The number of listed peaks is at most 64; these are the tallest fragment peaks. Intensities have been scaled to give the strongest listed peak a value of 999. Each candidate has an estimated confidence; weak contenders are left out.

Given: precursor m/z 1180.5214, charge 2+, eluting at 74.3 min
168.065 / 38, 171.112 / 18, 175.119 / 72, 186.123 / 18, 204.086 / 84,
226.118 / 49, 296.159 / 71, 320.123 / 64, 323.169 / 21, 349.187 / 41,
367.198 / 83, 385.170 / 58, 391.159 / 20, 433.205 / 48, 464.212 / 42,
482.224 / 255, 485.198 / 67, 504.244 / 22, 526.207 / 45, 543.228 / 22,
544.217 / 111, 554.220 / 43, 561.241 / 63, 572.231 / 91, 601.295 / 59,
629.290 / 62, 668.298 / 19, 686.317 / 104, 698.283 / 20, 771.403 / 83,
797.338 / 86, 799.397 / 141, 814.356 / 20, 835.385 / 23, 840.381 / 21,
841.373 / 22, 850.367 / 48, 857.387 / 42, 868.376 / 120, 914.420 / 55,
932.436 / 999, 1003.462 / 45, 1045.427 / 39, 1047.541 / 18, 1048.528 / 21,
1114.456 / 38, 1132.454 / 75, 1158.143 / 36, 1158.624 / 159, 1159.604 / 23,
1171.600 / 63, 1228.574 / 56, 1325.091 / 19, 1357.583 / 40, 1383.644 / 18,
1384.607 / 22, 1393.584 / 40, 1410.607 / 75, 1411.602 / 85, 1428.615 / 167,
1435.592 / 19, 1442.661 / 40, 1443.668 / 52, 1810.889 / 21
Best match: FGGGGANPGGSGESPQAPPTADFGID
ID confidence: 60%
Neutral mass: 2359.028 Da
Explained peaks: 171.112 internal GI, 226.118 internal PQ, 296.159 internal PPT, 320.123 internal DFG, 367.198 internal APPT, 385.170 internal PTAD, 391.159 internal ADFG, 433.205 y4-H2O, 482.224 internal PPTAD, 485.198 internal PGGSGE, 543.228 b7-H2O, 544.217 b7-NH3, 561.241 b7, 629.290 internal PPTADF, 698.283 b9-NH3, 835.385 y8, 841.373 b11-H2O, 914.420 y9-H2O, 932.436 y9, 1003.462 y10, 1045.427 b13, 1114.456 b14-H2O, 1132.454 b14, 1228.574 y12, 1357.583 b16, 1410.607 b17-H2O, 1411.602 b17-NH3, 1428.615 b17

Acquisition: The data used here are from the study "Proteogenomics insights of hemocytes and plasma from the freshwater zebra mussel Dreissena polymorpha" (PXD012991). Sample species: Dreissena polymorpha. The proteins had been digested by trypsin. Tandem mass spectra were obtained on Q Exactive.